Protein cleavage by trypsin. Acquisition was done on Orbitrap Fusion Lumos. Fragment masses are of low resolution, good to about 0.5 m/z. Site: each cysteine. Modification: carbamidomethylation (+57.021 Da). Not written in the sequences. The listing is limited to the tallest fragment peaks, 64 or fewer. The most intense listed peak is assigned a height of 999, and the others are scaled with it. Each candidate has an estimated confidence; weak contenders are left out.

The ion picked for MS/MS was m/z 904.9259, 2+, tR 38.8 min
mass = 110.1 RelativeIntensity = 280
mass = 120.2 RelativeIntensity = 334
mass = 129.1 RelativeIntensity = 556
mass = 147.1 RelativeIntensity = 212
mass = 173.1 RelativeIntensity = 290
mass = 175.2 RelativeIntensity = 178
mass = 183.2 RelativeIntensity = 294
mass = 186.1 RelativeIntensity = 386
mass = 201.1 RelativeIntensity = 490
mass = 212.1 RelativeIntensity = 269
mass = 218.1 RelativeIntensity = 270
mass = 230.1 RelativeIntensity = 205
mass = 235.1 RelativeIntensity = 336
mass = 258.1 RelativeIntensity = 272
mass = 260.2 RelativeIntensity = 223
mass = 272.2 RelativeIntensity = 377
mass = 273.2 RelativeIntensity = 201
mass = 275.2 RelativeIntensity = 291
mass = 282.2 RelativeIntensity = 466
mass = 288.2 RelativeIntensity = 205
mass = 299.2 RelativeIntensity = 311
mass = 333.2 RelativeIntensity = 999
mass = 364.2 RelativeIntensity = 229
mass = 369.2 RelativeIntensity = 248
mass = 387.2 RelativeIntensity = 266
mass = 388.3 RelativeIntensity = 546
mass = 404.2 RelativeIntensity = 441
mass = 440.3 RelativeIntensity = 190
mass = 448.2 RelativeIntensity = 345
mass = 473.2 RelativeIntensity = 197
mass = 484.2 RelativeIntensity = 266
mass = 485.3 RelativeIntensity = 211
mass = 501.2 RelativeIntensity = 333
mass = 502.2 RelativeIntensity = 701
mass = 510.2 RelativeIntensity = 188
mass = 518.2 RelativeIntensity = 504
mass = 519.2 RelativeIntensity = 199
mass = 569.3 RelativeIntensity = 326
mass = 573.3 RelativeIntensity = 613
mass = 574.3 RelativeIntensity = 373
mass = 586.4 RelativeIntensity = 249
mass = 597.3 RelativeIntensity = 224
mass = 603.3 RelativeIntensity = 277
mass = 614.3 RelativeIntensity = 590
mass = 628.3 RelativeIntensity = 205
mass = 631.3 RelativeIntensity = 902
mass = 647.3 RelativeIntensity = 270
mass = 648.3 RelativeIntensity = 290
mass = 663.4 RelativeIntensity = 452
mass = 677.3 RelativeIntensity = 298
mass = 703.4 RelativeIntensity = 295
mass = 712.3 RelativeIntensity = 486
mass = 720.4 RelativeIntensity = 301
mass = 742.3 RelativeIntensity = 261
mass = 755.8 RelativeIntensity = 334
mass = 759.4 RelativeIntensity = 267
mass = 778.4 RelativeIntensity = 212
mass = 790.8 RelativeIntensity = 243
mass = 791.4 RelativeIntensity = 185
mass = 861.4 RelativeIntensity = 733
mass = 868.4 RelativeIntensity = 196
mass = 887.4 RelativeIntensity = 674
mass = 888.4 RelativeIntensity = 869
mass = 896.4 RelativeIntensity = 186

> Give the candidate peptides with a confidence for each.
VTVSPNSEQGYHYEAK
Conf.: 99%

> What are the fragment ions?
110.1 imm H, 129.1 y1-H2O, 147.1 y1, 173.1 a2, 183.2 b2-H2O, 201.1 b2, 218.1 y2, 272.2 a3, 282.2 b3-H2O, 369.2 b4-H2O, 387.2 b4, 484.2 b5, 510.2 y4, 647.3 y5, 663.4 y11(2+)

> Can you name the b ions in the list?
b2, b4 and b5.

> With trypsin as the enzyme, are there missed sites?
It has none.